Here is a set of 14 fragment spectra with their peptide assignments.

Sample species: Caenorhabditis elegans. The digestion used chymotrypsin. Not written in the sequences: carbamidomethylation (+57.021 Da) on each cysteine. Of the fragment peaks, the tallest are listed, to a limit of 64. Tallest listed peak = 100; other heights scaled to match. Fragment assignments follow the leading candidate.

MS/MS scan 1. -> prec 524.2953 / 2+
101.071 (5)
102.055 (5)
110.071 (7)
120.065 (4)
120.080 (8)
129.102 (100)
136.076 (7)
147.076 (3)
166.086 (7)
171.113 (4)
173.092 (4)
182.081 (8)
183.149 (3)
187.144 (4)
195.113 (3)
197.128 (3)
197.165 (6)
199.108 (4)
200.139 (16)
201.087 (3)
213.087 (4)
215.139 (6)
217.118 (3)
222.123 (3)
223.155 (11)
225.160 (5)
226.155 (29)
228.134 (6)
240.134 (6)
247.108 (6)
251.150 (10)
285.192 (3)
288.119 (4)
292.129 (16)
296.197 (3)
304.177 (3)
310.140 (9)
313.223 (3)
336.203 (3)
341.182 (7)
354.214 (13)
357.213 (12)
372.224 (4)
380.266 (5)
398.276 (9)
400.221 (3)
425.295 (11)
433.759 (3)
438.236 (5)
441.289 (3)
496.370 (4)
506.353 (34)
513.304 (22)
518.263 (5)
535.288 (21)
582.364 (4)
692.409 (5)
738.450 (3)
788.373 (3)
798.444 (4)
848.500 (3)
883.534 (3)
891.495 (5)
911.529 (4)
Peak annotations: 182.08 (y1 +Y); 310.14 (y2 +Q); 438.24 (y3 +K); 535.29 (y4 +P); 891.50 (y7 +KID); 285.19 (b3 +GVK); 398.28 (b4 +I); 513.30 (b5 +D); 738.45 (b7 +PK); 433.76 (b8^2 +Q); 292.13 (y2-18); 518.26 (y4-17); 380.27 (b4-18); 848.50 (b8-18); 129.10 (a2); 341.18 (internal-DPK); 354.21 (internal-PKQ); 357.21 (internal-KID); 101.07 (imm Q); 136.08 (imm Y)
Peptide matches:
- GVKIDPKQY | confident

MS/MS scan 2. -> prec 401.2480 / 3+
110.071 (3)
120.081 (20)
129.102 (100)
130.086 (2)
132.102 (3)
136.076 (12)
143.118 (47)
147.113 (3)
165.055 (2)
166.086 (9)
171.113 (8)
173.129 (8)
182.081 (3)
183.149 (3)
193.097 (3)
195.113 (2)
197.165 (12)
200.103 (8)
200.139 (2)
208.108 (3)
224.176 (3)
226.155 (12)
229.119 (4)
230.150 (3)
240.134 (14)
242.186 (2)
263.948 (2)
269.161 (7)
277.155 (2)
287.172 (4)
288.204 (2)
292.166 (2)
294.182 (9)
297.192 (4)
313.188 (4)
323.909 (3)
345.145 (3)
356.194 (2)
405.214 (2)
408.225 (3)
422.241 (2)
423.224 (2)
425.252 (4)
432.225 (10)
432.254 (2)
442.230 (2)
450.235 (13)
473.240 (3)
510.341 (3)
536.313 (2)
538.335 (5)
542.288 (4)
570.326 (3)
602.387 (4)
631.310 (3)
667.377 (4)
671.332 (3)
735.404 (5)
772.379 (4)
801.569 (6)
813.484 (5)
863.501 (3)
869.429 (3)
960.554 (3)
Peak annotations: 166.09 (y1 +F); 294.18 (y2 +K); 423.22 (y3 +E); 536.31 (y4 +I); 735.40 (y6 +AQ); 863.50 (y7 +K); 432.25 (y7^2); 960.55 (y8 +P); 242.19 (b2 +KL); 277.16 (y2-17); 405.21 (y3-18); 224.18 (b2-18); 120.08 (imm F)
Peptide matches:
- KLPKAQIEKF | fairly confident

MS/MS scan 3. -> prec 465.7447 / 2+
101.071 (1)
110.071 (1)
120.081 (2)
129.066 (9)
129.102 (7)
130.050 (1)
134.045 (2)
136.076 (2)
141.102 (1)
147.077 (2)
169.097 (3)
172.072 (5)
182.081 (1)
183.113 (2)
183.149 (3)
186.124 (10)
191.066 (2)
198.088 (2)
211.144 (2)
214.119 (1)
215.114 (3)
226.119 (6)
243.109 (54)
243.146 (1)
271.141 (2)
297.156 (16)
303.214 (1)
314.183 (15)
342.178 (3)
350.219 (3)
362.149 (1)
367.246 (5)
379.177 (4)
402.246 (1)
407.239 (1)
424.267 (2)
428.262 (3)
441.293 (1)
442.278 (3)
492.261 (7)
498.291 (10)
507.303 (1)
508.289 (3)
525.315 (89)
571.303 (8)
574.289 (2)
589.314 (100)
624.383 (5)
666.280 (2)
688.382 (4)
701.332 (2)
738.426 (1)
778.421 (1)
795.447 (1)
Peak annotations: 379.18 (y3 +RGM(ox)); 492.26 (y4 +I); 589.31 (y5 +P); 688.38 (y6 +V); 129.07 (b2 +AG); 243.11 (b3 +N); 342.18 (b4 +V); 362.15 (y3-17); 428.26 (y4-64); 525.32 (y5-64); 624.38 (y6-64); 738.43 (y7-64); 795.45 (y8-64); 101.07 (a2); 215.11 (a3); 314.18 (a4); 172.07 (internal-GN); 183.15 (internal-PI-28); 186.12 (internal-NV-28); 211.14 (internal-PI); 214.12 (internal-NV); 271.14 (internal-GNV); 367.25 (internal-PIR); 424.27 (internal-PIRG)
Peptide matches:
- AGNVPIRGM(ox) | confident

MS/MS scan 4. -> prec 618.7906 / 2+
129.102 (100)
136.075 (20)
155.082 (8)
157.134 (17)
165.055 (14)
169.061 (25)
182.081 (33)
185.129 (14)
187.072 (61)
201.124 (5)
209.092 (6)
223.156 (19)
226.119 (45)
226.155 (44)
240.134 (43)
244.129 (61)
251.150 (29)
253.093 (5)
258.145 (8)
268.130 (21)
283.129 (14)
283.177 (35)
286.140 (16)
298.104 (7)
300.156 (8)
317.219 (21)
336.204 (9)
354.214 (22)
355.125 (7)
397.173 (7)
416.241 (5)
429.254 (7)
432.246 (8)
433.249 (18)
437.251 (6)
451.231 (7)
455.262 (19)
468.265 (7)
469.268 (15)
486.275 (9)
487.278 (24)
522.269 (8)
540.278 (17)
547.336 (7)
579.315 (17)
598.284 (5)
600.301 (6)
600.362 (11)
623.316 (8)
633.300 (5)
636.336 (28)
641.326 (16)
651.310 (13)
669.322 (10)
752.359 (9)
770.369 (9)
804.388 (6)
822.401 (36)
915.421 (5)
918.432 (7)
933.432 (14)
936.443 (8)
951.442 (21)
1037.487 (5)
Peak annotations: 182.08 (y1 +Y); 283.13 (y2 +T); 579.32 (y5 +PKA); 636.34 (y6 +G); 822.40 (y8 +GE); 951.44 (y9 +E); 187.07 (b2 +EG); 286.14 (b3 +V); 804.39 (y8-18); 933.43 (y9-18); 169.06 (b2-18); 268.13 (b3-18); 397.17 (b4-18); 936.44 (b10-18); 1037.49 (b11-18); 258.15 (a3); 283.18 (internal-GPK); 354.21 (internal-GPKA); 136.08 (imm Y)
Peptide matches:
- EGVEGEGPKATY | confident

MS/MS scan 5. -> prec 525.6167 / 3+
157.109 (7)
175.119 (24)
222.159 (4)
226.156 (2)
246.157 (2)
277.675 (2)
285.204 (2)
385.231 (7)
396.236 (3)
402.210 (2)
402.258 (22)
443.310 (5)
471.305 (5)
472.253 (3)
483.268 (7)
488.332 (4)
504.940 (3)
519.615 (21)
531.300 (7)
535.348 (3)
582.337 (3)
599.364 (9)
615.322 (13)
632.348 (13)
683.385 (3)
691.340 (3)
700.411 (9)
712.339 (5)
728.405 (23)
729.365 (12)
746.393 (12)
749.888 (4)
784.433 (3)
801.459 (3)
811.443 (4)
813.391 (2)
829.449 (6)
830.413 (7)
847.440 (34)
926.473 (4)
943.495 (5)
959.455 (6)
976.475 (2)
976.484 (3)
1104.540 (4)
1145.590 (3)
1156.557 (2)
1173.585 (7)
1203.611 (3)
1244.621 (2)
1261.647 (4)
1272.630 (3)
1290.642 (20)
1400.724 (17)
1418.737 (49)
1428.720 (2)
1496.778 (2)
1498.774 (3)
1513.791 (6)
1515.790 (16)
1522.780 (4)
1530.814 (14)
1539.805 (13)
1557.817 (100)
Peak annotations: 175.12 (y1 +R); 402.26 (y3 +AR); 531.30 (y4 +E); 632.35 (y5 +T); 746.39 (y6 +N); 847.44 (y7 +T); 976.48 (y8 +E); 1104.54 (y9 +Q); 1203.61 (y10 +V); 1290.64 (y11 +S); 1418.74 (y12 +K); 285.20 (b2 +RK); 471.31 (b4 +SV); 599.36 (b5 +Q); 728.41 (b6 +E); 829.45 (b7 +T); 943.50 (b8 +N); 472.25 (b8^2); 1173.59 (b10 +TE); 1244.62 (b11 +A); 1400.72 (b12 +R); 157.11 (y1-18); 385.23 (y3-17); 615.32 (y5-17); 729.37 (y6-17); 830.41 (y7-17); 959.46 (y8-17); 1272.63 (y11-18); 582.34 (b5-17); 811.44 (b7-18); 926.47 (b8-17); 1156.56 (b10-17); 443.31 (a4); 700.41 (a6); 801.46 (a7); 1145.59 (a10); 519.62 (parent-18^3)
Peptide matches:
- RKSVQETNTEARR | confident

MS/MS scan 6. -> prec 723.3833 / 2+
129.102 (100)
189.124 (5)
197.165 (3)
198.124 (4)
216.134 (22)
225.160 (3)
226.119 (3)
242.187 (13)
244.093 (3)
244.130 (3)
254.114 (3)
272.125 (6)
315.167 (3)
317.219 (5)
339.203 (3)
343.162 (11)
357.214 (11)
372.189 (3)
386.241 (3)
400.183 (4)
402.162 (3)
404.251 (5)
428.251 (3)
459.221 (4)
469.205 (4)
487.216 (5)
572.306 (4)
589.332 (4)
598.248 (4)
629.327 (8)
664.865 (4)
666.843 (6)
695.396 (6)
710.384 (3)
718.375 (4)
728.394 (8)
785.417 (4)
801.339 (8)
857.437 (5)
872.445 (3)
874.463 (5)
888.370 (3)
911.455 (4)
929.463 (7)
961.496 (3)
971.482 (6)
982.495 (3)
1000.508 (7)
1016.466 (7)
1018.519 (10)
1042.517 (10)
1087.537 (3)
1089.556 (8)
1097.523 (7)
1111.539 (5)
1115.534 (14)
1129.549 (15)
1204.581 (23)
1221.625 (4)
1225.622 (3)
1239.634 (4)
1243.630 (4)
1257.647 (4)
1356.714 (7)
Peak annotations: 189.12 (y2 +VA); 317.22 (y3 +K); 404.25 (y4 +S); 589.33 (y6 +NA); 718.38 (y7 +E); 874.46 (y9 +GV); 961.50 (y10 +S); 1018.52 (y11 +G); 1089.56 (y12 +A); 1204.58 (y13 +D); 666.84 (y14^2 +K); 242.19 (b2 +LK); 357.21 (b3 +D); 428.25 (b4 +A); 572.31 (b6 +GS); 629.33 (b7 +G); 315.17 (b7^2); 728.39 (b8 +V); 857.44 (b9 +E); 971.48 (b10 +N); 1042.52 (b11 +A); 1129.55 (b12 +S); 1257.65 (b13 +K); 1356.71 (b14 +V); 386.24 (y4-18); 1000.51 (y11-18); 225.16 (b2-17); 339.20 (b3-18); 710.38 (b8-18); 1111.54 (b12-18); 1239.63 (b13-18); 198.12 (internal-SK-18); 216.13 (internal-SK); 244.09 (internal-EN); 244.13 (internal-KD); 343.16 (internal-VEN); 372.19 (internal-KDAG); 400.18 (internal-GVEN); 402.16 (internal-ENAS)
Peptide matches:
- LKDAGSGVENASKVA | confident

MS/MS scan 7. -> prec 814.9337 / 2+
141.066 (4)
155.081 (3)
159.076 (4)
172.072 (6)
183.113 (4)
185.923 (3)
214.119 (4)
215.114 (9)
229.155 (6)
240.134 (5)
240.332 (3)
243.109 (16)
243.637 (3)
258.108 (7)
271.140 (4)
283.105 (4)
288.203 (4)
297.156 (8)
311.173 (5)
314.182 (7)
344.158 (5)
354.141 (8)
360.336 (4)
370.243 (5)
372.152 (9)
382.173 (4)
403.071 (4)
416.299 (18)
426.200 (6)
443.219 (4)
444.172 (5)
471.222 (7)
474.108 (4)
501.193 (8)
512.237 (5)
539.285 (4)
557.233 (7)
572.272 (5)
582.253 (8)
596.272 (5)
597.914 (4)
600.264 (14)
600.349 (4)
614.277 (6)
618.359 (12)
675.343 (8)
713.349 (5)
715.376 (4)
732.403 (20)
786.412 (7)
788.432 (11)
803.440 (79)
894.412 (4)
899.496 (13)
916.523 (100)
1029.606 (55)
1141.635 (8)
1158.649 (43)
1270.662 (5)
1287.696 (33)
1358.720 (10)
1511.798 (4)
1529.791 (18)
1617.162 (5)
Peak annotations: 416.30 (y3 +RIK); 618.36 (y5 +SD); 732.40 (y6 +N); 803.44 (y7 +A); 916.52 (y8 +I); 1029.61 (y9 +I); 1158.65 (y10 +E); 1287.70 (y11 +E); 1358.72 (y12 +A); 1529.79 (y15 +GGG); 214.12 (b3 +VGG); 271.14 (b4 +G); 471.22 (b6 +AE); 600.26 (b7 +E); 713.35 (b8 +I); 600.35 (y5-18); 715.38 (y6-17); 786.41 (y7-17); 899.50 (y8-17); 1270.66 (y11-17); 1511.80 (y15-18); 582.25 (b7-18); 572.27 (a7); 172.07 (internal-GGG); 243.11 (internal-GGGA); 258.11 (internal-GAE)
Peptide matches:
- VGGGAEEIIANSDRIK | confident

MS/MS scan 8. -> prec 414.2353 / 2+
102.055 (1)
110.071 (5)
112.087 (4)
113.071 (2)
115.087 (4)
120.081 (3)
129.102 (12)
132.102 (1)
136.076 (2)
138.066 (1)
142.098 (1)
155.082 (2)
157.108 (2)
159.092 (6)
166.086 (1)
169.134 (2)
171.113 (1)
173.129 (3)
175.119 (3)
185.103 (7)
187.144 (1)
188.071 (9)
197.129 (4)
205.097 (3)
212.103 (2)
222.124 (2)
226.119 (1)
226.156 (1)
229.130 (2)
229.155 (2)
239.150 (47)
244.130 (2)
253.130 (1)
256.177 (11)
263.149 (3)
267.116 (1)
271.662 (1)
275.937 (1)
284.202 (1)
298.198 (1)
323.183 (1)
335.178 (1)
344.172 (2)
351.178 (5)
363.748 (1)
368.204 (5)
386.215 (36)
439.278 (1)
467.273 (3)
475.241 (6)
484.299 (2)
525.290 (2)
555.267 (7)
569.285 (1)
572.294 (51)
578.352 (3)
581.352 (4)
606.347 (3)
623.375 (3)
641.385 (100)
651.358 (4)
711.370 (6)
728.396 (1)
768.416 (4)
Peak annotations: 205.10 (y1 +W); 475.24 (y4 +GGR); 572.29 (y5 +P); 728.40 (y6 +R); 256.18 (b2 +VR); 467.27 (b5 +PGG); 623.38 (b6 +R); 344.17 (y2-17); 555.27 (y5-17); 711.37 (y6-17); 239.15 (b2-17); 606.35 (b6-17); 439.28 (a5); 212.10 (internal-PGG); 368.20 (internal-RPGG); 112.09 (imm R-17); 159.09 (imm W)
Peptide matches:
- VRPGGRW | confident

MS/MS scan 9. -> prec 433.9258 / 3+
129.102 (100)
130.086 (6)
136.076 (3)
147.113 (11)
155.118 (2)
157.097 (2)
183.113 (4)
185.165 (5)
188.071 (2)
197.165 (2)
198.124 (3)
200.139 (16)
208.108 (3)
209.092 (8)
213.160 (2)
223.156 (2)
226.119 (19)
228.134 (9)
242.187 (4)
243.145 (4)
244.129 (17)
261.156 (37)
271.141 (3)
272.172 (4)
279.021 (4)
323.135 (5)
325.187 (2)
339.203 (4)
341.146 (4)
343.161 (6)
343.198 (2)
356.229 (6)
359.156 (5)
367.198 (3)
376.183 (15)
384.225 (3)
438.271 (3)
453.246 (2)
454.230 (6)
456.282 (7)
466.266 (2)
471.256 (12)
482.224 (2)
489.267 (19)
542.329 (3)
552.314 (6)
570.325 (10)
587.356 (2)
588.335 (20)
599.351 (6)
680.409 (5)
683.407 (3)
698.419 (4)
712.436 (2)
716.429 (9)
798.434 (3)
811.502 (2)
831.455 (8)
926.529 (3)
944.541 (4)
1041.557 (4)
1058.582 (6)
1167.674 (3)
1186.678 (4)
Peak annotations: 147.11 (y1 +K); 261.16 (y2 +N); 376.18 (y3 +D); 489.27 (y4 +I); 588.34 (y5 +V); 716.43 (y6 +K); 831.46 (y7 +D); 944.54 (y8 +L); 1058.58 (y9 +N); 1186.68 (y10 +K); 242.19 (b2 +IK); 356.23 (b3 +N); 712.44 (b6 +LDK); 811.50 (b7 +V); 129.10 (y1-18); 130.09 (y1-17); 243.15 (y2-18); 244.13 (y2-17); 359.16 (y3-17); 471.26 (y4-18); 570.33 (y5-18); 698.42 (y6-18); 926.53 (y8-18); 1041.56 (y9-17); 339.20 (b3-17); 185.17 (internal-VI-28); 200.14 (internal-NL-28); 213.16 (internal-VI); 228.13 (internal-NL); 343.16 (internal-NLD); 343.20 (internal-DKV); 456.28 (internal-LDKV)
Peptide matches:
- IKNLDKVIDNK | confident

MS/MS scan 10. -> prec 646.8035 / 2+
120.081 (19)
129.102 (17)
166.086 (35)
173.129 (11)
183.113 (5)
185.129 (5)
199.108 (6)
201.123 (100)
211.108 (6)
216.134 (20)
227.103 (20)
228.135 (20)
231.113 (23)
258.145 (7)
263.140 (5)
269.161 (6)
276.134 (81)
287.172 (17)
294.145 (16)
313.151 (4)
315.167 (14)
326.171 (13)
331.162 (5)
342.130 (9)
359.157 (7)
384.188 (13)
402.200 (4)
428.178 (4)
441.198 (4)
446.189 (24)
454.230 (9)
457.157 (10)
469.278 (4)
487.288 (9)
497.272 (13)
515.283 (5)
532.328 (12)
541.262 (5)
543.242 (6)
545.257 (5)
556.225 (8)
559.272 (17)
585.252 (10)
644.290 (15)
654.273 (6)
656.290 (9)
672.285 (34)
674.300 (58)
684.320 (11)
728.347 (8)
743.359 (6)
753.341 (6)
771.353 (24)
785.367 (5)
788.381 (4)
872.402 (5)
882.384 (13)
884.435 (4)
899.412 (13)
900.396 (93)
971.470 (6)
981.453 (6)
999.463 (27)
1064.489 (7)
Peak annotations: 166.09 (y1 +F); 294.15 (y2 +Q); 1064.49 (y9); 559.27 (b5); 674.30 (b6 +D); 771.35 (b7 +P); 900.40 (b8 +E); 999.46 (b9 +V); 276.13 (y2-18); 211.11 (b2-18); 541.26 (b5-18); 656.29 (b6-18); 753.34 (b7-18); 882.38 (b8-18); 981.45 (b9-18); 201.12 (a2); 743.36 (a7); 872.40 (a8); 971.47 (a9); 199.11 (internal-PE-28); 216.13 (internal-SK); 227.10 (internal-PE); 228.14 (internal-VQ); 313.15 (internal-SKD-18); 326.17 (internal-PEV); 331.16 (internal-SKD); 342.13 (internal-DPE); 359.16 (internal-KDD); 441.20 (internal-DPEV); 446.19 (internal-SKDD); 454.23 (internal-PEVQ); 457.16 (internal-DDPE); 120.08 (imm F)
Peptide matches:
- DISKDDPEVQF | confident

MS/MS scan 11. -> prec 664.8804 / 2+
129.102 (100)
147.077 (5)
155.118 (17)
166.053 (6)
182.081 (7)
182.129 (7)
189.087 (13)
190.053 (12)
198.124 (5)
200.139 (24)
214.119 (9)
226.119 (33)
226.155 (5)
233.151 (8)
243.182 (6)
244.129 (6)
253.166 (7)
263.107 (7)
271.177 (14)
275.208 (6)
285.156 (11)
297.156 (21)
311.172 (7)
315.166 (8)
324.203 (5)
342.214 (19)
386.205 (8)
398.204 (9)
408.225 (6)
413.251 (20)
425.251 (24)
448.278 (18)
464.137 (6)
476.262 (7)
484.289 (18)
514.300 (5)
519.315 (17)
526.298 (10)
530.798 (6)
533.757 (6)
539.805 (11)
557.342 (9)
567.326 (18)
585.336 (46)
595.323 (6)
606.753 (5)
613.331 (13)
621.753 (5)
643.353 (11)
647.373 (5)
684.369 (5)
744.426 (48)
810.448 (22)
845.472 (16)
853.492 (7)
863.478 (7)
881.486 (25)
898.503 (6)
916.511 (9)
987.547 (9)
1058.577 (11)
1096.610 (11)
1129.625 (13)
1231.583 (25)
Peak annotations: 233.15 (y2 +TL); 448.28 (y4 +KS); 519.32 (y5 +A); 647.37 (y6 +Q); 744.43 (y7 +P); 845.47 (y8 +T); 916.51 (y9 +A); 987.55 (y10 +A); 1058.58 (y11 +A); 1129.63 (y12 +A); 200.14 (b2 +KA); 271.18 (b3 +A); 342.21 (b4 +A); 413.25 (b5 +A); 484.29 (b6 +A); 585.34 (b7 +T); 810.45 (b9 +PQ); 881.49 (b10 +A); 1096.61 (b12 +KS); 898.50 (y9-18); 182.13 (b2-18); 253.17 (b3-18); 324.20 (b4-18); 567.33 (b7-18); 863.48 (b10-18); 539.81 (b12-18^2); 243.18 (a3); 557.34 (a7); 853.49 (a10); 189.09 (internal-ST); 198.12 (internal-PQ-28); 214.12 (internal-AAA); 226.12 (internal-PQ); 244.13 (internal-AAT); 285.16 (internal-AAAA); 297.16 (internal-PQA); 315.17 (internal-AAAT); 398.20 (internal-ATPQ); 425.25 (internal-PQAK); 613.33 (internal-PQAKST)
Peptide matches:
- KAAAAATPQAKSTL | confident

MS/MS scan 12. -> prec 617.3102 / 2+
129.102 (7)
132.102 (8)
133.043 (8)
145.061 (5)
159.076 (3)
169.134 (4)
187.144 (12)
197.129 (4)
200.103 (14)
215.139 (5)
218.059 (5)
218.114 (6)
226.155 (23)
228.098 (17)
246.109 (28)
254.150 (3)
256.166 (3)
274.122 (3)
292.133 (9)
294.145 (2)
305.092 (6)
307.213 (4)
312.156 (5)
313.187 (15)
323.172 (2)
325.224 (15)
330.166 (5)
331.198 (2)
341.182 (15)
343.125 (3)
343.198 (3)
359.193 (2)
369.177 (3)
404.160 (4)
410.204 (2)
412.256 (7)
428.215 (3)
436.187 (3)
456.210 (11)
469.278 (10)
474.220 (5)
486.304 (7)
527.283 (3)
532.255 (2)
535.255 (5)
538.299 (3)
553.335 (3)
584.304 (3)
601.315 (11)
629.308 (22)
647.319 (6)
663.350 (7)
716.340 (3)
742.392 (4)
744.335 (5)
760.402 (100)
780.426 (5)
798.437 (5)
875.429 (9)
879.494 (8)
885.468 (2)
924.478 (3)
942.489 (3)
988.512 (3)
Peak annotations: 132.10 (y1 +L); 292.13 (y2 +C); 436.19 (y4 +SG); 535.26 (y5 +V); 663.35 (y6 +K); 760.40 (y7 +P); 875.43 (y8 +D); 988.51 (y9 +L); 145.06 (b2 +SG); 246.11 (b3 +T); 359.19 (b4 +L); 474.22 (b5 +D); 798.44 (b8 +PKV); 885.47 (b9 +S); 942.49 (b10 +G); 274.12 (y2-18); 323.17 (y6-18^2); 742.39 (y7-18); 228.10 (b3-18); 341.18 (b4-18); 456.21 (b5-18); 780.43 (b8-18); 924.48 (b10-18); 218.11 (a3); 331.20 (a4); 159.08 (internal-GT); 187.14 (internal-TL-28); 197.13 (internal-TL-18); 215.14 (internal-TL); 218.06 (internal-GC); 226.16 (internal-PK); 305.09 (internal-SGC); 312.16 (internal-TLD-18); 325.22 (internal-PKV); 330.17 (internal-TLD); 404.16 (internal-VSGC); 412.26 (internal-PKVS); 469.28 (internal-PKVSG); 629.31 (internal-PKVSGC); 133.04 (imm C(cam))
Peptide matches:
- SGTLDPKVSGCL | confident

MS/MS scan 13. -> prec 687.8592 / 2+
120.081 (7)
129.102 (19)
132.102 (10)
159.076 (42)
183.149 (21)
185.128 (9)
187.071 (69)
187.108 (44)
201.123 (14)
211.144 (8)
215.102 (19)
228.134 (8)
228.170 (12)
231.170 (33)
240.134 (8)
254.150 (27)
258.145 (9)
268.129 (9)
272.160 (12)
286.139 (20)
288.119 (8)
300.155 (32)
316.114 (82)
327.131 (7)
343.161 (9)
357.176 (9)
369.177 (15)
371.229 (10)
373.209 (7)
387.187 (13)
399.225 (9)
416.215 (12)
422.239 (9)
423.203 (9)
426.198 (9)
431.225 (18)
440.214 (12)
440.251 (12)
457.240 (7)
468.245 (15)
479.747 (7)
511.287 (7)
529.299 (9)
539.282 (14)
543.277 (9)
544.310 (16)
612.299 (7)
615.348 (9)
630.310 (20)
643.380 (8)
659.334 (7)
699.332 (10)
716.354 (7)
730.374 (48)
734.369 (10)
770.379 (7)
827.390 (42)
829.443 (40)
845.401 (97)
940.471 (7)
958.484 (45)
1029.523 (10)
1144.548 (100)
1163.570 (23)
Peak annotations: 132.10 (y1 +L); 231.17 (y2 +V); 187.07 (b2 +DA); 316.11 (b3 +E); 543.28 (b5 +VK); 630.31 (b6 +S); 845.40 (b8 +SQ); 423.20 (b8^2); 958.48 (b9 +I); 479.75 (b9^2); 1029.52 (b10 +A); 1144.55 (b11 +D); 399.23 (y4-18); 612.30 (b6-18); 699.33 (b7-18); 827.39 (b8-18); 940.47 (b9-18); 159.08 (a2); 288.12 (a3); 185.13 (internal-IA); 187.11 (internal-DV-28); 215.10 (internal-DV); 228.17 (internal-VK); 286.14 (internal-ADV); 300.16 (internal-AEV); 416.22 (internal-SSQI); 431.23 (internal-KSSQ)
Peptide matches:
- DAEVKSSQIADVL | confident

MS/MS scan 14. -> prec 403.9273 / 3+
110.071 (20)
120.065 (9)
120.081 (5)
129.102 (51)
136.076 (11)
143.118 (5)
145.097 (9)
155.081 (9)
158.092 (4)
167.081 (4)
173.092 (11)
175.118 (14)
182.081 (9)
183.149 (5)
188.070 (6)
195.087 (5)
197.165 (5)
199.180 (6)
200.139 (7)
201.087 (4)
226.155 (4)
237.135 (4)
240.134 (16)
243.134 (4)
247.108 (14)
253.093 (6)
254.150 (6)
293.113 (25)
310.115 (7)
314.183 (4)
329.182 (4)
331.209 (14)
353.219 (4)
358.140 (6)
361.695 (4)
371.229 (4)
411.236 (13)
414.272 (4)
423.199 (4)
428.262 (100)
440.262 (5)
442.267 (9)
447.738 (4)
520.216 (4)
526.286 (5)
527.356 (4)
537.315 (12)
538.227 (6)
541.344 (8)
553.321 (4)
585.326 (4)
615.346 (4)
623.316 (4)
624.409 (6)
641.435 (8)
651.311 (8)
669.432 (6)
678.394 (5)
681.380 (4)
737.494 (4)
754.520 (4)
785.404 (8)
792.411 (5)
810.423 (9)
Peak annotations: 175.12 (y1 +R); 331.21 (y3 +GV); 428.26 (y4 +P); 541.34 (y5 +I); 669.43 (b6); 158.09 (y1-17); 314.18 (y3-17); 411.24 (y4-17); 641.44 (a6); 254.15 (internal-PGV); 329.18 (internal-AKE); 353.22 (internal-KEI-18); 371.23 (internal-KEI); 442.27 (internal-AKEI)
Peptide matches:
- KVAKEIIPGVR | fairly confident